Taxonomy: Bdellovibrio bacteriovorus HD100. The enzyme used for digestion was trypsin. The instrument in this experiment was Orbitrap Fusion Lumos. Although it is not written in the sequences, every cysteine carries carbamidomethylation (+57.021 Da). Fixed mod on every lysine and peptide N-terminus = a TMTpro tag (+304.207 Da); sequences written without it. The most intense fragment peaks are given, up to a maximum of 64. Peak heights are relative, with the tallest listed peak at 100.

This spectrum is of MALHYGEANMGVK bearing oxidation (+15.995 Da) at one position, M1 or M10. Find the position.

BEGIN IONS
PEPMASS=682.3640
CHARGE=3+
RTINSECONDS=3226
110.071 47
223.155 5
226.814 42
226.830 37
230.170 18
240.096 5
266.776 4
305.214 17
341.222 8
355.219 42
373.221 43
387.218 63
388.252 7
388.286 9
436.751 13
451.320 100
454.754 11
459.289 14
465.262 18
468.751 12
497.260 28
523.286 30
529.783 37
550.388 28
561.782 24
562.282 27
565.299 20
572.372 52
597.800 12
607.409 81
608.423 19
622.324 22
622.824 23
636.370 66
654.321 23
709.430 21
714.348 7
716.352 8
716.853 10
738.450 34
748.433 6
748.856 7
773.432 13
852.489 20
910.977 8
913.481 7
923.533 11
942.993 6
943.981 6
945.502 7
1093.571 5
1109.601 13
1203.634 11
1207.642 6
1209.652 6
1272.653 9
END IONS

M1 carries the modification: M(ox)ALHYGEANMGVK. Evidence: b(4)++ at 387.218, b(3) at 636.370 and y(4) at 738.450. Fits M1. Does not fit M10.

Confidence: very high, 99%
Fragment matches:
ion	m/z
y(1)	451.320
y(3)	607.409
b(3)	636.370
b(4)++	387.218
b(3)-CH4SO	572.372
imm H	110.071
y(4)	738.450
b(2)	523.286
b(6)++	497.260
y(2)	550.388
b(7)++ isotope	562.282
b(7)++	561.782
b(9)++	654.321
b(4)-CH4SO	709.430
y(5)	852.489
cleaved tag	305.214
b(2)-CH4SO	459.289
b(4)	773.432
y(8)	1109.601
b(5)++	468.751
y(6)	923.533
y(9)	1272.653